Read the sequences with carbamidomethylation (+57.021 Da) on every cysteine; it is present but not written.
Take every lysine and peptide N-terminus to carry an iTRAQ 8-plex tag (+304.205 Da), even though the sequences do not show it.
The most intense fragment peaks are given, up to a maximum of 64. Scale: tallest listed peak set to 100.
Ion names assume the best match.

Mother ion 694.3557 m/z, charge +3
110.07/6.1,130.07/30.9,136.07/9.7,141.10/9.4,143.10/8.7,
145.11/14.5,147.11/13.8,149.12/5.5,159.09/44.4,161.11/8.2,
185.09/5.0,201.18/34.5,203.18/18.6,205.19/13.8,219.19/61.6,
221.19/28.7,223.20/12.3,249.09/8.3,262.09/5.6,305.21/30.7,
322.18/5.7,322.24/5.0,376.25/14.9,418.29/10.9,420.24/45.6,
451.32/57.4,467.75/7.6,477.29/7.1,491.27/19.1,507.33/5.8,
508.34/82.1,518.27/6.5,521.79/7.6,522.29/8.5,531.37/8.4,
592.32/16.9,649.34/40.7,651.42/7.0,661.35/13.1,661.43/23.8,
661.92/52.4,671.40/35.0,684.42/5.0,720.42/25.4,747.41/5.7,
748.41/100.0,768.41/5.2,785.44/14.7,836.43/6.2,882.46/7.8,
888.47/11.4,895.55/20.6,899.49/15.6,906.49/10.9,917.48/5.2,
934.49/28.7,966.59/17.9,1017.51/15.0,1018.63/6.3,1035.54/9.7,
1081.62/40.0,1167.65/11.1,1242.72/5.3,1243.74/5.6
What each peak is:
m/z 451.32: y1 +K
m/z 508.34: y2 +G
m/z 671.40: y3 +Y
m/z 785.44: y4 +N
m/z 899.49: y5 +N
m/z 376.25: b1 +A
m/z 477.29: b2 +T
m/z 592.32: b3 +D
m/z 649.34: b4 +G
m/z 748.41: b5 +V
m/z 934.49: b6 +W
m/z 1035.54: b7 +T
m/z 768.41: y4-NH3
m/z 882.46: y5-NH3
m/z 720.42: a5
m/z 906.49: a6
m/z 249.09: int. TM[+15.9949]
m/z 262.09: int. M[+15.9949]N
m/z 136.07: imm Y
m/z 159.09: imm W
m/z 305.21: whole tag
Rank 1: ATDGVWTM[+15.9949]NNYGK
P(correct): 0.99
Formula: C77[13C]14H141N23[15N]2O28S | Calculated monoisotopic mass: 2080.0509 Da | Error: -2.7 ppm | Bonds covered: 12 of 12 | Source protein: Uncharacterized protein (PHATRDRAFT_35378, B7FYC4) | Protein positions: 73-85 | Species: Phaeodactylum tricornutum | Precursor neutral mass: 2080.045 Da

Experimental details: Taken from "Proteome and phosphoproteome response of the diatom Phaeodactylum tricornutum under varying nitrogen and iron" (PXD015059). Organism of origin: Phaeodactylum tricornutum. The diatom Phaeodactylum tricornutum was grown under varying iron levels over a diel cycle, or under short-term nitrogen changes with different nitrogen sources. The proteome and phosphoproteome were profiled with iTRAQ labelling to find phosphorylation changes tied to nutrient status. Sample conditions: material: cells. Enzyme used for proteolysis: trypsin. MS instrument: LTQ Orbitrap Velos.